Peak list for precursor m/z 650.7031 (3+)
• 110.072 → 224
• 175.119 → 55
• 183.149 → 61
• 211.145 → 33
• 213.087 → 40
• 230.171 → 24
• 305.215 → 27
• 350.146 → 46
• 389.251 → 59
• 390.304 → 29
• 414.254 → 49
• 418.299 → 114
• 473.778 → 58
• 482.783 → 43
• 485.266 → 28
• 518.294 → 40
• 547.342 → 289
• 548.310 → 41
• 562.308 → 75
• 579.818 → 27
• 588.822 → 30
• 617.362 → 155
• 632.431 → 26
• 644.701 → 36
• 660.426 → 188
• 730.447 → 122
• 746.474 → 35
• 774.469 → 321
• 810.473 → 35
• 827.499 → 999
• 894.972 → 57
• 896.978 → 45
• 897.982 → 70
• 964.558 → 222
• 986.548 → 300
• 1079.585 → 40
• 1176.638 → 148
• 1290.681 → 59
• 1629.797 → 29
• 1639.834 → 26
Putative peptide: (tmtpro)-LEINPDHPIVETLR, 99%
Mods: a TMTpro tag on the N-terminus
Chemical formula: C81[13C]7H145N21[15N]2O26
Matched intensity: 93%
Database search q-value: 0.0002
Protein match: Heat shock protein HSP 90-beta (Hsp90ab1, P11499)
Position in protein: 626-639
Measured neutral mass: 1949.087 Da
Cleavage: one end was not made by the enzyme
Annotation: 110.07 = immonium H, 175.12 = y1, 183.15 = internal PI-CO, 211.15 = internal PI, 213.09 = internal PD, 305.22 = tag ion, 350.15 = internal PDH, 389.25 = y3, 390.30 = a1, 414.25 = y7^2, 418.30 = b1, 473.78 = y8-H2O^2, 482.78 = y8^2, 518.29 = y4, 547.34 = b2, 562.31 = b7^2, 579.82 = y10-H2O^2, 588.82 = y10^2, 617.36 = y5, 632.43 = a3, 644.70 = prec-H2O^3, 660.43 = b3, 730.45 = y6, 746.47 = a4, 774.47 = b4, 810.47 = y7-NH3, 827.50 = y7, 964.56 = y8, 986.55 = b6, 1079.59 = y9, 1176.64 = y10, 1290.68 = y11

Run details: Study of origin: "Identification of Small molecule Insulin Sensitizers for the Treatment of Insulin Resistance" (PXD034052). The sample material stems from Mus musculus. Recorded for this sample: multiplex: pooled TMTpro-16plex channels of mixed experimental conditions. Proteolytic enzyme: trypsin. Which instrument and fragmentation? Orbitrap Eclipse and HCD.